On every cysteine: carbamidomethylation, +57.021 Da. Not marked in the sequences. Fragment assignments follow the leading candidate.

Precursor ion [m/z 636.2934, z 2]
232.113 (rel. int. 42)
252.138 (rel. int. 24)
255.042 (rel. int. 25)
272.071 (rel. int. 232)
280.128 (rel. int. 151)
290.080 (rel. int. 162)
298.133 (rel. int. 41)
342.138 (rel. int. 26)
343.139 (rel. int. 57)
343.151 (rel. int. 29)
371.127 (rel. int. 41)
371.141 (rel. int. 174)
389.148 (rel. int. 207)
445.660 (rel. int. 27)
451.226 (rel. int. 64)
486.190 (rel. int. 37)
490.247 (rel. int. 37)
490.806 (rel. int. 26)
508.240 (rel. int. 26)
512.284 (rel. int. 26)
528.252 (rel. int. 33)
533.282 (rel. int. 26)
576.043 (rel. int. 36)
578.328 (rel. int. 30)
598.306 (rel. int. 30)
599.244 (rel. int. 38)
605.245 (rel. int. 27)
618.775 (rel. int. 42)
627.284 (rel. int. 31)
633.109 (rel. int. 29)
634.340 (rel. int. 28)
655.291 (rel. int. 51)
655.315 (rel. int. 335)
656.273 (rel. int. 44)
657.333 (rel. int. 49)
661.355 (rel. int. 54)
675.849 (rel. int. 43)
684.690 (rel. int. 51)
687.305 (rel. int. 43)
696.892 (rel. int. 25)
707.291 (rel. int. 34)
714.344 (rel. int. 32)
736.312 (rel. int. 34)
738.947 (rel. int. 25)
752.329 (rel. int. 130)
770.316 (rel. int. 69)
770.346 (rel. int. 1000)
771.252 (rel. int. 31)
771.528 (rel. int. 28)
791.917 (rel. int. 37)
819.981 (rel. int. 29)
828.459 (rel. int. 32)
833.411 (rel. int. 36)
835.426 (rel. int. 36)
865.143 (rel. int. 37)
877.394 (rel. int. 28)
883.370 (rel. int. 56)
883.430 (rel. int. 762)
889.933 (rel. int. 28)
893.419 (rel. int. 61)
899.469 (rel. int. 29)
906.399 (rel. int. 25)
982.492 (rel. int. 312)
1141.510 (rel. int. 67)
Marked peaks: b2-18 at 272.07; b2 at 290.08; b3-18 at 371.14; b3 at 389.15; y3 at 451.23; y4 at 598.31; b5-18 at 599.24; precursor-18(2+) at 627.28; y5 at 655.32; b6-18 at 656.27; y6-18 at 752.33; y6 at 770.35; y7 at 883.43; y8 at 982.49
Top candidate: ECVIDGFERF
Confidence: very high
Other candidates: none in contention
Modifications: only the fixed ones | Precursor mass error: +5.5 ppm | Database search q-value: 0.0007 | Observed mass: 1270.572 Da | Cleavage: one end was not made by the enzyme

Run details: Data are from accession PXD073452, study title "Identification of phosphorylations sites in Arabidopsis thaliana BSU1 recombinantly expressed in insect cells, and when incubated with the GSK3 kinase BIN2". Material from Arabidopsis thaliana was analysed. Recombinant proteins run on SDS-PAGE, Coomassie-stained bands excised and digested with trypsin or chymotrypsin; nano-LC C18 reversed-phase separation with data-dependent MS/MS on a timsTOF Pro (PASEF) or Orbitrap Fusion (HCD, ion trap MS2). Digest: chymotrypsin.